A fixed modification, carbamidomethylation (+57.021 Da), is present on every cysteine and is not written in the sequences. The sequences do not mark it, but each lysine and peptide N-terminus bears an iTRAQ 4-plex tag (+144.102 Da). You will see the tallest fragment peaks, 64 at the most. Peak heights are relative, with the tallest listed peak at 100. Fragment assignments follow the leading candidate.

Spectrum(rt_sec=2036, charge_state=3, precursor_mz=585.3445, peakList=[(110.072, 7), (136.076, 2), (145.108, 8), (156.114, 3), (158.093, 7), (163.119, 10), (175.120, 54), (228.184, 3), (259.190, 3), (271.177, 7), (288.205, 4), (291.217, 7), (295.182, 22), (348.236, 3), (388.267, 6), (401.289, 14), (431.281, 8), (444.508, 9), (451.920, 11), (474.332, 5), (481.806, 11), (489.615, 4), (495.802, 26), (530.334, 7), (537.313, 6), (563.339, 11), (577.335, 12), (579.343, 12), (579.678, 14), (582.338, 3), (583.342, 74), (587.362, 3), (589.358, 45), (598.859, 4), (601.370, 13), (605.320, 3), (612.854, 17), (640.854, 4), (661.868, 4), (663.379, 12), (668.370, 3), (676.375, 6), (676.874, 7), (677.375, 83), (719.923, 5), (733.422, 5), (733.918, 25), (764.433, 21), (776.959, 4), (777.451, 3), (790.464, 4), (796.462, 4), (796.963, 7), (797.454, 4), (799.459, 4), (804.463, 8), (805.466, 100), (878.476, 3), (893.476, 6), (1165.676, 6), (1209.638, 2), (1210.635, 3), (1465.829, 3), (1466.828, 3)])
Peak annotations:
y1 175.120
y2 288.205
y3 401.289
y4 530.334
y5 601.370
y6 764.433
y7 893.476
y8 1165.676
y8 2+ 583.342
y9 2+ 640.854
y10 2+ 776.959
b2 474.332
b3 589.358
b3 2+ 295.182
b4 2+ 431.281
b5 2+ 495.802
b6 2+ 577.335
b7 2+ 612.854
b8 2+ 677.375
b9 1466.828
b9 2+ 733.918
b10 2+ 790.464
y1-NH3 158.093
y2-NH3 271.177
b8-H2O 2+ 668.370
precursor-H2O 3+ 579.343
imm(Y) 136.076
tag ion 145.108
precursor-H2O 3+ isotope 579.678
y10 2+ isotope 777.451
Ranked matches:
1. GKDKEYAEIIR (secure)
Monoisotopic mass: 1753.0100 Da
Share of listed intensity explained: 64%
Bonds covered: 10 of 10
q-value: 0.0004
Source protein: Ubiquitin-conjugating enzyme E2 R2 (UBE2R2, Q712K3)
Precursor neutral mass: 1753.012 Da
Order not fixed by the main ion series: none

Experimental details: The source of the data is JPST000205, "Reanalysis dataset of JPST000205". Organism: Homo sapiens. iTRAQ 4-plex labelled peptides from HCT116 clones, SCX fractionation, reversed-phase LC-MS/MS on LTQ Orbitrap Velos with HCD (and CID) fragmentation. The sample: strain: HCT116; material: cells; health: colorectal cancer; itraq mix: metastatic clone (116, 117) vs non-metastatic parent clone (114, 115). Protease: trypsin. Measurements were performed with LTQ Orbitrap Velos as the instrument.